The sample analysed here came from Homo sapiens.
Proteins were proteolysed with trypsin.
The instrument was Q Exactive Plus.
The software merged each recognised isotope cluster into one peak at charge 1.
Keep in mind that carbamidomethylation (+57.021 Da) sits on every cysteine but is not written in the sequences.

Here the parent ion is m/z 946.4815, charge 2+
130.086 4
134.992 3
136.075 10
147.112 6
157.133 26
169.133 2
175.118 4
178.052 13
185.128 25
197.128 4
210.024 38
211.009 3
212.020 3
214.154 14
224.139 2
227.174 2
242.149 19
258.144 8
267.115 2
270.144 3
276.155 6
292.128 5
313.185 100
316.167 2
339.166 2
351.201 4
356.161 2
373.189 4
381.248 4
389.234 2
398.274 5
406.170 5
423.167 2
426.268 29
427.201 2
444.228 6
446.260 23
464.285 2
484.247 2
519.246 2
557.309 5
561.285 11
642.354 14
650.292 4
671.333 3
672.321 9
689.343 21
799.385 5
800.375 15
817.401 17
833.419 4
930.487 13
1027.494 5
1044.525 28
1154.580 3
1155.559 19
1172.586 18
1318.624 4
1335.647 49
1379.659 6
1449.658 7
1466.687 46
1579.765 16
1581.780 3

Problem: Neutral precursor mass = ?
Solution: 1890.948 Da, obtained as 2 × (m/z − 1.00728).

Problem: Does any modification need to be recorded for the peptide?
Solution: No.

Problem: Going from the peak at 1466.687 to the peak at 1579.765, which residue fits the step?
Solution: A difference of 113.078 is observed; it matches leucine or isoleucine (L/I), residue mass 113.084.

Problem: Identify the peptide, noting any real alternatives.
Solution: AIQIMYQNLQQDGLEK (prob. 0.99)

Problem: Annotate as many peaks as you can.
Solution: b3 at 313.19; y11 at 1335.65; y12 at 1466.69; b4 at 426.27; y9 at 1044.53; a2 at 157.13; b2 at 185.13; y4 at 446.26; y6 at 689.34; internal IQ at 242.15; y10-NH3 at 1155.56; y10 at 1172.59; y7 at 817.40; y13 at 1579.77; y7-NH3 at 800.38; internal IQ-CO at 214.15; y8 at 930.49; y5 at 561.29; imm Y at 136.08; y6-NH3 at 672.32; y2-H2O at 258.14; y12-NH3 at 1449.66; y2 at 276.16; y1 at 147.11; b5 at 557.31; internal YQ at 292.13; y7-H2O at 799.39; internal YQN at 406.17; y9-NH3 at 1027.49; a4 at 398.27; y11-NH3 at 1318.62; y1-NH3 at 130.09; internal QIM at 373.19; y6-H2O at 671.33; y10-H2O at 1154.58; y3 at 389.23; internal QNLQ at 484.25; internal MYQ at 423.17

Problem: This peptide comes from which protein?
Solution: Carboxypeptidase Q (CPQ, Q9Y646), residues 87 to 102.

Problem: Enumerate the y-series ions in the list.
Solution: y1, y2, y3, y4, y5, y6, y7, y8, y9, y10, y11, y12 and y13.

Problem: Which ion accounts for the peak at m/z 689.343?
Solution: The signal at m/z 689.343 corresponds to y6, namely the last 6 residues (QDGLEK), charge 1+.